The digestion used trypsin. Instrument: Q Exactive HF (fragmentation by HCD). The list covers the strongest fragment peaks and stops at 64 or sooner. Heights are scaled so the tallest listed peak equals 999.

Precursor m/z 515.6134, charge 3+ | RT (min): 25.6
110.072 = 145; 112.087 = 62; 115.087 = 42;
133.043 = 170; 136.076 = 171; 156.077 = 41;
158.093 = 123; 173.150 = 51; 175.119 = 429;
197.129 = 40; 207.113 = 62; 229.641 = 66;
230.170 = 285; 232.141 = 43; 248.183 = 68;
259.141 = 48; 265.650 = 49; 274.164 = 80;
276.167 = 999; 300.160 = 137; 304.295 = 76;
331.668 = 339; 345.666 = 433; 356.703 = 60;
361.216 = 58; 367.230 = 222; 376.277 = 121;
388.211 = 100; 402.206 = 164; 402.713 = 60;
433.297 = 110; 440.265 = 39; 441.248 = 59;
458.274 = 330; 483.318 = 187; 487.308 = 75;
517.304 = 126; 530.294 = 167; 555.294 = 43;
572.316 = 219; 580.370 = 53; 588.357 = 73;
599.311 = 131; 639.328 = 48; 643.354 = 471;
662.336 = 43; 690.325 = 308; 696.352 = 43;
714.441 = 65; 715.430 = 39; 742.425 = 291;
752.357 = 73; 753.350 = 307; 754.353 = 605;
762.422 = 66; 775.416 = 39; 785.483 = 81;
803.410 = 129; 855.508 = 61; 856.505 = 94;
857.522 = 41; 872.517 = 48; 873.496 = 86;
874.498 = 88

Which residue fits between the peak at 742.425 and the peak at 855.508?
Here the gap is 113.083, a match for leucine or isoleucine (L/I) with its residue mass of 113.084.

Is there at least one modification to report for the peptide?
Affirmative: a TMT 6/10/11-plex tag on the N-terminus and carbamidomethylation on C3.

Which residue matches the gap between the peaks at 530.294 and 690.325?
Taking the difference yields 160.031, in agreement with cysteine (C) with carbamidomethylation, residue mass 160.031.

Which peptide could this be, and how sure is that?
#1 (tmt)-HYC(cam)IVANPVSR [secure]

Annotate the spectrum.
y1 175.119, y3 361.216, y4 458.274, y4++ 229.641, y5 572.316, y6 643.354, y7 742.425, y8 855.508, b1 367.230, b2 530.294, b2++ 265.650, b3 690.325, b3++ 345.666, b4 803.410, b4++ 402.206, y1-NH3 158.093, y4-H2O 440.265, y4-NH3 441.248, y5-NH3 555.294, a3 662.336, a4 775.416, int PV 197.129, Imm-H 110.072, Imm-R-NH3 112.087, Imm-C(cam) 133.043, Imm-Y 136.076, intact tag 230.170

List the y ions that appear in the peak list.
y1, y3, y4, y5, y6, y7 and y8.

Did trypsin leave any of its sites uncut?
The peptide contains none.

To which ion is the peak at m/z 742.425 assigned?
Ion: y7. m/z: 742.425. Corresponds to the last 7 residues (VANPVSR), charge 1+.